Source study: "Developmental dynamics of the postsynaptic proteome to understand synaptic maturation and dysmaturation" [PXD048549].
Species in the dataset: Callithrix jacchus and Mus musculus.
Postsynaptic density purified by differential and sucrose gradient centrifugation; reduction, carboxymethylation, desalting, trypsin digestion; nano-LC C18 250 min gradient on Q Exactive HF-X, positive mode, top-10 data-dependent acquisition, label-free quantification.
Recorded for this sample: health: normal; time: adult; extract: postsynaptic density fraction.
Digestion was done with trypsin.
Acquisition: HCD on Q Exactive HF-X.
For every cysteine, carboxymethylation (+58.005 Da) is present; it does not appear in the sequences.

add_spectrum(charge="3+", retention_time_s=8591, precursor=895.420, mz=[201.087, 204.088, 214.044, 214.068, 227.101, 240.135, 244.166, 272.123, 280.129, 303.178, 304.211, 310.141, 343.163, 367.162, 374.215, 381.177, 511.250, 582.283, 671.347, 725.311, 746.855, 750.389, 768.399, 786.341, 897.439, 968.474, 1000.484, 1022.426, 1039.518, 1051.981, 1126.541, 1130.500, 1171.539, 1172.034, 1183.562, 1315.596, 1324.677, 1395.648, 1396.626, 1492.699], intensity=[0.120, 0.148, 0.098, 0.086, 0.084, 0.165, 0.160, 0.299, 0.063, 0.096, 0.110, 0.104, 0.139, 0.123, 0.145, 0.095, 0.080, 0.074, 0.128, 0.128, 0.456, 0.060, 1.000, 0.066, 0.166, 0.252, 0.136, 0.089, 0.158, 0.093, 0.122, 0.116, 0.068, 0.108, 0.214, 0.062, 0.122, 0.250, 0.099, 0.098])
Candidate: AAEAPAAPAESAAPAAGEEPSKEEGEPK with a sodium ion in place of a proton (+21.982 Da); the site is not settled
ID confidence: 0.40
Not ruled out: nothing close
Fragment matches: y2 (244.166), y9 (1000.484), y12 (1315.596), y21^2+ (1051.981), y24^2+ (1171.539), b3 (272.123), b4 (343.163), b6 (511.250), b7 (582.283), b9 (750.389), b13 (1130.500), int(APA) (240.135), y24^2+ isotope (1172.034)